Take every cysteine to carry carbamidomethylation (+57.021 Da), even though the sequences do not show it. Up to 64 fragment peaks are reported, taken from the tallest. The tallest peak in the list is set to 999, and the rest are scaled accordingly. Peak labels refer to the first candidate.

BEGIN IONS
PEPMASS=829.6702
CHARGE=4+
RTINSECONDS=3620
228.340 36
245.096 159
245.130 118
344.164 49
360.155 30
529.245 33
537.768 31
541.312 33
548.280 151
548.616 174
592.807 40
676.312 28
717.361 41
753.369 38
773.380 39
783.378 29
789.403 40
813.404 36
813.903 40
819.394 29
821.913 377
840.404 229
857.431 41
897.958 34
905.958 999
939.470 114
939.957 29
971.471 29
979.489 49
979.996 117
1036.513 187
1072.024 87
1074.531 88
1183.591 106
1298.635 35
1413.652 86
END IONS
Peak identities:
mz,ion
773.380,y13^2
821.913,y14^2 +P
548.280,y14^3
857.431,y15^2 +A
905.958,y16^2 +P
979.489,y17^2 +F
1036.513,y18^2 +N
1072.024,y19^2 +A
717.361,b7
1074.531,b10 +LPM(ox)
537.768,b10^2
753.369,b14^2
245.096,int. PM(ox)
344.164,int. PM(ox)V
529.245,int. PM(ox)VAN
676.312,int. PM(ox)VANF
548.616,y14^3+i
Top candidate: KGMDTLALPM(ox)VANFPAPPTEEASTAIWRER, highly likely, 90%
Calculated monoisotopic mass: 3314.6428 Da | Precursor mass error: +2.7 ppm | Matched intensity: 68% | Protein: Soluble lytic murein transglycosylase SdpA (sdpA, A0A0H3C7P1) | Residues: 278-307 | Organism: Caulobacter vibrioides | Measured neutral mass: 3314.652 Da | Order not fixed by the main ion series: K1-A7, L8-M10, P18-R30
Likely also present: IMDDPFVGSLTFCR (2+), giving b2 245.130, y6 783.378, y7 840.404, y8 939.470, y10 1183.591, y12 1413.652

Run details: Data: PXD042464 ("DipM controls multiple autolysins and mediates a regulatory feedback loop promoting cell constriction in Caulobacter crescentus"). Sample: Caulobacter vibrioides. Sample details: strain: NA1000 derivative; material: cells; extract: anti-FLAG co-immunoprecipitation after formaldehyde crosslinking. Proteins were subjected to digestion with trypsin. MS2 spectra: HCD, acquired on Q Exactive Plus.